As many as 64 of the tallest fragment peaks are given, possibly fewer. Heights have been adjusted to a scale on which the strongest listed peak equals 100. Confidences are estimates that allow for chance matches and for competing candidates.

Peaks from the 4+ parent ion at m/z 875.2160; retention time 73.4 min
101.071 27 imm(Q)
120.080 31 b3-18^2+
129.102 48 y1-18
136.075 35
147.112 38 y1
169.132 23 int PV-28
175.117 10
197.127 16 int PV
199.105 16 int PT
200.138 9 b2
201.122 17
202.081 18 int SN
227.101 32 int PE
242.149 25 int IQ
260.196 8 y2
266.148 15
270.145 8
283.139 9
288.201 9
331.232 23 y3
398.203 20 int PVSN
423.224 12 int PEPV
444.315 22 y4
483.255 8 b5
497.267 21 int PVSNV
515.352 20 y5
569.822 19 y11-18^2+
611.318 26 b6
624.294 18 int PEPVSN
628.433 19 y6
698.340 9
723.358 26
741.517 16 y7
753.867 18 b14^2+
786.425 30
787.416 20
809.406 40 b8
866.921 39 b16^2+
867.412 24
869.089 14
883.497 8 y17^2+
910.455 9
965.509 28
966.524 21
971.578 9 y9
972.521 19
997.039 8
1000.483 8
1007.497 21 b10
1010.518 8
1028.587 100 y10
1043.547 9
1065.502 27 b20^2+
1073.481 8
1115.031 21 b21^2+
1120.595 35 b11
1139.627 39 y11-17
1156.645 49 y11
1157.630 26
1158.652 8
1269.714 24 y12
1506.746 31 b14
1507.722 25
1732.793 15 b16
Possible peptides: {"AKGPEQPTPTIQEEPEPVSNVLQGDDILALAIK": "99%"}
Modifications: none | Monoisotopic mass: 3496.8301 Da | Error: +1.4 ppm | Intensity explained: 71% | Protein match: MYCBP-associated protein (MYCBPAP, Q8TBZ2) | Position in protein: 73-105 | Order not fixed by the main ion series: A1-K2, G3-E5, P7-T8, P9-T10, Q12-E14, P15-E16, P17-N20

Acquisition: The sample material stems from Homo sapiens. Recorded for this sample: material: ejaculated spermatozoa. Proteins were cut into peptides with trypsin. The fragments were produced by HCD.